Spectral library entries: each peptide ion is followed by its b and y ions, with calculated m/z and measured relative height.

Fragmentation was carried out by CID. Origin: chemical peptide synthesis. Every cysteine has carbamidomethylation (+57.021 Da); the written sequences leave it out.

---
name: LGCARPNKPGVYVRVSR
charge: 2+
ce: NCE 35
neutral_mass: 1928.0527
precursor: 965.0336
peaks:
  558.282: 5  # b5
  769.377: 5  # b7
  784.928: 5  # b14^2
  834.462: 5  # b15^2
  878.521: 24  # y7
  897.472: 5  # b8
  935.542: 100  # y8
  1371.786: 5  # y12

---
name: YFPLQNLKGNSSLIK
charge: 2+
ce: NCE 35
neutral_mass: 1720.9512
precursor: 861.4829
peaks:
  260.197: 1  # y2
  311.139: 2  # b2
  373.281: 2  # y3
  460.313: 1  # y4
  537.319: 1  # y10^2
  547.345: 2  # y5
  601.349: 3  # y11^2
  649.334: 2  # b5
  657.891: 2  # y12^2
  661.388: 2  # y6
  706.417: 100  # y13^2
  718.409: 11  # y7
  731.888: 2  # b13^2
  763.377: 2  # b6
  779.951: 4  # y14^2
  788.430: 4  # b14^2
  846.504: 9  # y8
  876.461: 2  # b7
  959.588: 3  # y9
  1004.556: 2  # b8
  1073.631: 8  # y10
  1175.621: 2  # b10
  1201.690: 3  # y11
  1314.774: 2  # y12
  1411.827: 6  # y13
  1462.769: 3  # b13
  1575.853: 2  # b14

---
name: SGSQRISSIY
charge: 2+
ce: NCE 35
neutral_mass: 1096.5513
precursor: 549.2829
peaks:
  182.081: 35  # y1
  295.165: 32  # y2
  358.688: 4  # b7^2
  360.151: 1  # b4
  382.197: 13  # y3
  402.204: 20  # b8^2
  433.740: 4  # y7^2
  458.746: 100  # b9^2
  469.229: 17  # y4
  477.256: 17  # y8^2
  505.767: 3  # y9^2
  516.253: 17  # b5
  582.313: 9  # y5
  629.337: 44  # b6
  716.369: 52  # b7
  738.414: 7  # y6
  803.401: 56  # b8
  866.473: 3  # y7
  916.485: 92  # b9

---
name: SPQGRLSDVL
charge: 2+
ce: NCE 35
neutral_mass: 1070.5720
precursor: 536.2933
peaks:
  185.092: 2  # b2
  231.170: 5  # y2
  313.151: 1  # b3
  320.182: 2  # b6^2
  346.197: 2  # y3
  370.172: 2  # b4
  421.212: 36  # b8^2
  444.251: 12  # y8^2
  470.746: 100  # b9^2
  492.777: 17  # y9^2
  526.273: 5  # b5
  639.357: 8  # b6
  702.414: 2  # y6
  726.389: 10  # b7
  759.436: 16  # y7
  841.416: 20  # b8
  887.495: 7  # y8
  940.485: 12  # b9

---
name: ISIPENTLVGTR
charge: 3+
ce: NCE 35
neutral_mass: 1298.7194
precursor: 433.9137
peaks:
  175.119: 9  # y1
  201.123: 23  # b2
  216.632: 20  # y4^2
  273.174: 18  # y5^2
  276.167: 9  # y2
  314.207: 14  # b3
  333.188: 100  # y3
  380.719: 30  # y7^2
  411.260: 9  # b4
  445.241: 16  # y8^2
  493.767: 32  # y9^2
  540.303: 7  # b5
  545.341: 27  # y5
  550.309: 25  # y10^2
  593.825: 66  # y11^2
  646.388: 2  # y6
  654.346: 11  # b6
  755.393: 86  # b7
  868.477: 30  # b8

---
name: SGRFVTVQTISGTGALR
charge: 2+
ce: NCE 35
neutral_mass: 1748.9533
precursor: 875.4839
peaks:
  301.162: 38  # b3
  359.240: 4  # y3
  387.727: 10  # y8^2
  416.262: 15  # y4
  448.230: 19  # b4
  488.764: 12  # b9^2
  502.280: 12  # y10^2
  517.309: 25  # y5
  545.306: 4  # b10^2
  547.299: 10  # b5
  551.814: 4  # y11^2
  574.331: 25  # y6
  588.822: 8  # b11^2
  602.338: 12  # y12^2
  617.333: 15  # b12^2
  648.346: 23  # b6
  661.363: 54  # y7
  667.857: 6  # b13^2
  696.367: 10  # b14^2
  725.407: 6  # y14^2
  731.886: 4  # b15^2
  747.415: 44  # b7
  774.447: 40  # y8
  788.428: 27  # b16^2
  803.457: 44  # y15^2
  831.968: 96  # y16^2
  976.521: 19  # b9
  1003.553: 71  # y10
  1089.605: 44  # b10
  1102.621: 69  # y11
  1176.637: 35  # b11
  1203.669: 100  # y12
  1233.659: 25  # b12
  1302.738: 52  # y13
  1334.706: 8  # b13
  1391.728: 12  # b14
  1449.806: 77  # y14
  1462.765: 25  # b15
  1575.849: 52  # b16

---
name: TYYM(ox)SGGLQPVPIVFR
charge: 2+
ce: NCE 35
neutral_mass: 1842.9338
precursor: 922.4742
peaks:
  322.187: 6  # y2
  421.256: 11  # y3
  428.182: 2  # b3
  534.340: 1  # y4
  575.217: 3  # b4
  631.393: 83  # y5
  662.249: 1  # b5
  708.887: 2  # y13^2
  719.271: 2  # b6
  730.461: 2  # y6
  776.292: 2  # b7
  790.419: 22  # y14^2
  827.514: 100  # y7
  871.950: 17  # y15^2
  889.376: 15  # b8
  955.572: 40  # y8
  1017.435: 33  # b9
  1068.656: 6  # y9
  1114.487: 1  # b10
  1125.678: 9  # y10
  1182.699: 10  # y11
  1213.556: 35  # b11
  1269.731: 11  # y12
  1416.767: 2  # y13
  1423.693: 9  # b13
  1522.761: 6  # b14
  1669.829: 3  # b15

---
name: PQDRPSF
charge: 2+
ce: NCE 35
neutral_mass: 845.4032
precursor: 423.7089
peaks:
  166.086: 9  # y1
  226.119: 29  # b2
  249.127: 1  # b4^2
  253.118: 2  # y2
  253.640: 1  # y4^2
  297.653: 2  # b5^2
  341.146: 48  # b3
  350.171: 42  # y3
  375.182: 6  # y6^2
  497.247: 14  # b4
  506.272: 22  # y4
  594.299: 2  # b5
  621.299: 100  # y5
  681.331: 8  # b6
  749.358: 45  # y6

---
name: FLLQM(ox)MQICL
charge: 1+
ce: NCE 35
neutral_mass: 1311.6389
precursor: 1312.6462
peaks:
  502.302: 3  # b4
  533.275: 3  # y4
  649.338: 5  # b5
  664.316: 2  # y5
  780.378: 22  # b6
  811.351: 8  # y6
  908.437: 33  # b7
  939.410: 12  # y7
  1021.521: 100  # b8
  1052.494: 10  # y8
  1165.578: 1  # y9
  1181.552: 48  # b9

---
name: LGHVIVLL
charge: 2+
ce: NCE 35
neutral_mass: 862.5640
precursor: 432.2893
peaks:
  132.102: 17  # y1
  245.186: 31  # y2
  310.200: 1  # b6^2
  344.254: 9  # y3
  366.742: 50  # b7^2
  407.240: 3  # b4
  457.338: 2  # y4
  520.324: 13  # b5
  619.393: 51  # b6
  732.477: 100  # b7

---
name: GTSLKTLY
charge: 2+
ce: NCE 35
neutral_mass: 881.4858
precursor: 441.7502
peaks:
  159.076: 20  # b2
  182.081: 60  # y1
  295.165: 7  # y2
  351.213: 7  # b7^2
  359.193: 7  # b4
  362.716: 13  # y6^2
  396.213: 3  # y3
  413.239: 23  # y7^2
  524.308: 20  # y4
  588.335: 3  # b6
  637.392: 13  # y5
  701.419: 100  # b7
  724.424: 60  # y6

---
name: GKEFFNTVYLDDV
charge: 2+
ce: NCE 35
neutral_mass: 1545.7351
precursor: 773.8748
peaks:
  233.113: 2  # y2
  315.166: 2  # b3
  348.140: 12  # y3
  412.701: 5  # b7^2
  461.224: 18  # y4
  462.235: 8  # b4
  543.766: 7  # b9^2
  600.308: 30  # b10^2
  609.303: 24  # b5
  624.288: 82  # y5
  657.822: 88  # b11^2
  715.335: 80  # b12^2
  723.346: 34  # b6
  745.364: 28  # y12^2
  824.394: 20  # b7
  923.462: 100  # b8
  938.447: 13  # y8
  1085.515: 7  # y9
  1086.526: 39  # b9
  1199.609: 39  # b10
  1232.583: 3  # y10
  1314.636: 14  # b11
  1361.626: 6  # y11